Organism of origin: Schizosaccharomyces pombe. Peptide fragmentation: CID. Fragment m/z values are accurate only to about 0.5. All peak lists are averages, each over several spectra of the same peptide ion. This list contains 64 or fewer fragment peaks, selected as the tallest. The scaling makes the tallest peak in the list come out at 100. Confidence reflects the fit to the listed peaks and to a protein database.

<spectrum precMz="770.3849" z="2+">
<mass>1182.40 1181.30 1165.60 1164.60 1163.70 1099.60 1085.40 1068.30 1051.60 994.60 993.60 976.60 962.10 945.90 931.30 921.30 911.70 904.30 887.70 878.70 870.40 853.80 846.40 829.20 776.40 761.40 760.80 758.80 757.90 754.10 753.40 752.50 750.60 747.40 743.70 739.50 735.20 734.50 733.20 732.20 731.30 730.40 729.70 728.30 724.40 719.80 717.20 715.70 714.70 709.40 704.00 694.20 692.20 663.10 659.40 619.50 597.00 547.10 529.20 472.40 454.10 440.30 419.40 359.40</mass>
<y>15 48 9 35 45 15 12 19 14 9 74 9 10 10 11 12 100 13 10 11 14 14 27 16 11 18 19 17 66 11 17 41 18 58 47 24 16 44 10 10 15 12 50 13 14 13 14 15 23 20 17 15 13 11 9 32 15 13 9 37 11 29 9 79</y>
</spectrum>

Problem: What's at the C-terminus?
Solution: Arginine (R).

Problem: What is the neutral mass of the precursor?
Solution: 1538.755 Da, the result of (m/z minus 1.00728) times 2.

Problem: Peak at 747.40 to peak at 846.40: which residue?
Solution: The interval measures 99.00 and matches valine (V), residue mass 99.07.

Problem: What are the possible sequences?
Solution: M[Oxidation]DNGIFVQFLPSR
Reliability: 0.99
Also possible: none

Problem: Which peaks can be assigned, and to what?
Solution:
359.40,y3
472.40,y4
619.50,y5
747.40,y6
846.40,y7
993.60,y8
1163.70,y10
547.10,b5
694.20,b6
921.30,b8
730.40,y6-17
976.60,y8-17
529.20,b5-18
776.40,b7-17
761.40,p-18^2
994.60,y8 iso1
1164.60,y10 iso1